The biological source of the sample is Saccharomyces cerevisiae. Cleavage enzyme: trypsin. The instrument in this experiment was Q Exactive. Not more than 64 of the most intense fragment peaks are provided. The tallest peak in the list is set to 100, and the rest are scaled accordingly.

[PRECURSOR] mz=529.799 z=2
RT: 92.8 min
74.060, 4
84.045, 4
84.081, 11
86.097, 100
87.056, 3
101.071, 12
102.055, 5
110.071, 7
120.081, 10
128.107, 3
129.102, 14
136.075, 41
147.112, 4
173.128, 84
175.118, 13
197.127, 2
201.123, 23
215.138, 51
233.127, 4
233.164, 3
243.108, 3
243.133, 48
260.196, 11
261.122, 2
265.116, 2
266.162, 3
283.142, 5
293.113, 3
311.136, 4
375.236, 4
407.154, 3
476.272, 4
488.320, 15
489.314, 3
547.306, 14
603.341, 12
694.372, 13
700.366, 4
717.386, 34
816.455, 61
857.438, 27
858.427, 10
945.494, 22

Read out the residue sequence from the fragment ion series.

The precursor sits at m/z 529.799 with charge 2+, so the neutral mass is 1057.583 Da.

Here is the y series, read from the C-terminus and starting from water plus a proton (19.018):
y1 175.118: +156.100 = R
y3 375.236: +200.118 = a mass that would fit L/I + S, or T + V
y4 488.320: +113.084 = L/I
y5 603.341: +115.021 = D
y6 717.386: +114.045 = N
y7 816.455: +99.069 = V
y8 945.494: +129.039 = E
Subtract the last y ion from the whole peptide (MH+): 113.10 = L/I

Putting the steps together: LEVNDL(200.118 Da)R. This is not a full sequence. Each L may be isoleucine.

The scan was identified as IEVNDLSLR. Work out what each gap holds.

SL weighs 200.116, for the gap of 200.118.
Its calculated mass is 1057.577 Da, and the precursor gives 1057.583.

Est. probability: 0.90
Fragment matches: 86.097 is imm. L/I, 173.128 is int(LS-CO), 816.455 is y(7), 215.138 is a(2), 243.133 is b(2), 717.386 is y(6), 201.123 is int(LS), 945.494 is y(8), 488.320 is y(4), 175.118 is y(1), 603.341 is y(5), 102.055 is imm. E, 84.045 is imm. E-H2O, 375.236 is y(3), 700.366 is y(6)-NH3, 87.056 is imm. N